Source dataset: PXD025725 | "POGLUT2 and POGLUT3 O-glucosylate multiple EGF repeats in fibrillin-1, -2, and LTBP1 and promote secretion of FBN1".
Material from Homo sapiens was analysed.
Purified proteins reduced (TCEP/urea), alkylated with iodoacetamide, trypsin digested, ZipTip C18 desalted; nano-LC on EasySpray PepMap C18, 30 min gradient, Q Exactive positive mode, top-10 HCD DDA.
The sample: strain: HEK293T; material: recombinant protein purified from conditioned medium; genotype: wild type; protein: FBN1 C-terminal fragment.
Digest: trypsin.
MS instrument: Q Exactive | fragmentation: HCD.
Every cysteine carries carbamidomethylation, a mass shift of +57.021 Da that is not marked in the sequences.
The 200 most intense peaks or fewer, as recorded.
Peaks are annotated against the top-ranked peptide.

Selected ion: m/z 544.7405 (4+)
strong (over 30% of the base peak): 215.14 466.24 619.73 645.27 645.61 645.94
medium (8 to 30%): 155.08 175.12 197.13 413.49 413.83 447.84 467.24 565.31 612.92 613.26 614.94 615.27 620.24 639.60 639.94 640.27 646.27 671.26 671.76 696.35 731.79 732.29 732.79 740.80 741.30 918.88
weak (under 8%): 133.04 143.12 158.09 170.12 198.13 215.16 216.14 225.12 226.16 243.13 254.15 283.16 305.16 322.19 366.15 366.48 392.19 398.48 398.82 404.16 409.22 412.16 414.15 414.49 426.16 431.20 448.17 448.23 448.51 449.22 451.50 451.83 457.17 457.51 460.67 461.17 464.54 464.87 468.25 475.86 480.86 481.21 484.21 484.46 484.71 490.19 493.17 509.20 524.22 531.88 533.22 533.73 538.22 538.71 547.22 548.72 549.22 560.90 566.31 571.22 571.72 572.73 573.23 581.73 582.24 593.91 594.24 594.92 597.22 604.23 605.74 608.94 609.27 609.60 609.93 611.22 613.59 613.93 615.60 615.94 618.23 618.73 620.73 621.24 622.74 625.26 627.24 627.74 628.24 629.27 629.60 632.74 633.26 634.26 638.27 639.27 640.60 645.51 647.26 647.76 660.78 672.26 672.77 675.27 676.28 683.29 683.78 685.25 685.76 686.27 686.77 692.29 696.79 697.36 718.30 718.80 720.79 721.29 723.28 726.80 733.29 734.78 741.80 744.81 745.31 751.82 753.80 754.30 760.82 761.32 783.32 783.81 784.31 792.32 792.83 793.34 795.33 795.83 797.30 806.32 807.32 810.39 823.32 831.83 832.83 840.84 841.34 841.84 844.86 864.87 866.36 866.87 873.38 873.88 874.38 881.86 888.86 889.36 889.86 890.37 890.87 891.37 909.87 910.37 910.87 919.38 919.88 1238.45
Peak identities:
y4 466.24
a2 215.14
y5 565.31
y4 iso1 467.24
y1 175.12
y6 696.35
y16(2+) 918.88
y16(2+) iso1 919.38
b2 243.13
y5 iso1 566.31
y14(2+) 840.84
y3 409.22
y16(2+) iso2 919.88
a2 iso1 216.14
y14(2+) iso2 841.84
y15(2+) 890.37
y2 322.19
y2-NH3 305.16
y17(4+) 484.21
b2-H2O 225.12
y4-NH3 449.22
y14(2+) iso1 841.34
y17(4+) iso1 484.46
y14-H2O(2+) 831.83
y7 810.39
y16-H2O(2+) iso2 910.87
internal PGV 254.15
y4-H2O 448.23
y1-NH3 158.09
immonium C(cam) 133.04
y16-H2O(2+) 909.87
y16-H2O(2+) iso1 910.37
y13-H2O(2+) 751.82
y6 iso1 697.36
y4 iso2 468.25
y15-NH3(2+) 881.86
y5(2+) 283.16
y17(4+) iso2 484.71
y3-NH3 392.19
Peptide: EIPGVCENGVCINMVGSFR with a potassium ion in place of a proton (+37.956 Da) (unlocalised) [90%]
From protein: Fibrillin-1 (FBN1, P35555)
Protein positions: 1772-1790
Protein's organism: Homo sapiens
Precursor neutral mass: 2174.933 Da